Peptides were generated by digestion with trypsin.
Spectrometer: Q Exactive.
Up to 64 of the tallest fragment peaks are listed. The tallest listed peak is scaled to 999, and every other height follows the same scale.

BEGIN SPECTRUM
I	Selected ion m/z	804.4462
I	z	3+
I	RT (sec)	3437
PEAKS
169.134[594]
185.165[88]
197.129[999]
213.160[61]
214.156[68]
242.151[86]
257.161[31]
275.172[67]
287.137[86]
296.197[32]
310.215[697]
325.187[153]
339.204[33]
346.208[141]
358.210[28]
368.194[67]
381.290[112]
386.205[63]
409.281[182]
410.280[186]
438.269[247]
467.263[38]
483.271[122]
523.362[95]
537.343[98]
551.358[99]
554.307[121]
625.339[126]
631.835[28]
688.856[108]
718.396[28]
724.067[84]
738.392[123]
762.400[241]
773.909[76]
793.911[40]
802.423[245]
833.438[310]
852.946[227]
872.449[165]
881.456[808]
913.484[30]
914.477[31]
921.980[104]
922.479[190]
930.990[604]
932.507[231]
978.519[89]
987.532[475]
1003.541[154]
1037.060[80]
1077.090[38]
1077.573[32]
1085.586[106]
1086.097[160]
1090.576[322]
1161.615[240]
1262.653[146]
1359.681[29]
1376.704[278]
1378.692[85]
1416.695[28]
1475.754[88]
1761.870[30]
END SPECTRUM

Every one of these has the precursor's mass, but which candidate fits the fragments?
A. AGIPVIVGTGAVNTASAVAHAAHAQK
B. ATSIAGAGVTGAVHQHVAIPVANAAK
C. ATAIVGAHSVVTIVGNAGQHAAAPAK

Answer: A

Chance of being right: 99%
Fragment annotation: 275.172 is y2; 346.208 is y3; 483.271 is y4; 554.307 is y5; 625.339 is y6; 762.400 is y7; 833.438 is y8; 932.507 is y9; 1003.541 is y10; 1090.576 is y11; 1161.615 is y12; 1262.653 is y13; 631.835 is y13++; 1376.704 is y14; 688.856 is y14++; 1475.754 is y15; 738.392 is y15++; 773.909 is y16++; 802.423 is y17++; 852.946 is y18++; 881.456 is y19++; 930.990 is y20++; 987.532 is y21++; 1037.060 is y22++; 1085.586 is y23++; 724.067 is y23+++; 242.151 is b3; 339.204 is b4; 438.269 is b5; 551.358 is b6; 257.161 is y2-H2O; 1359.681 is y14-NH3; 793.911 is y17-NH3++; 872.449 is y19-H2O++; 921.980 is y20-H2O++; 922.479 is y20-NH3++; 978.519 is y21-H2O++; 1077.090 is y23-NH3++; 214.156 is a3; 410.280 is a5; 523.362 is a6; 169.134 is int PV-CO; 185.165 is int VI-CO; 197.129 is int PV; 213.160 is int VI; 287.137 is int NTA; 310.215 is int IPV; 386.205 is int AVNT; 409.281 is int PVIV; 1086.097 is y23++ iso1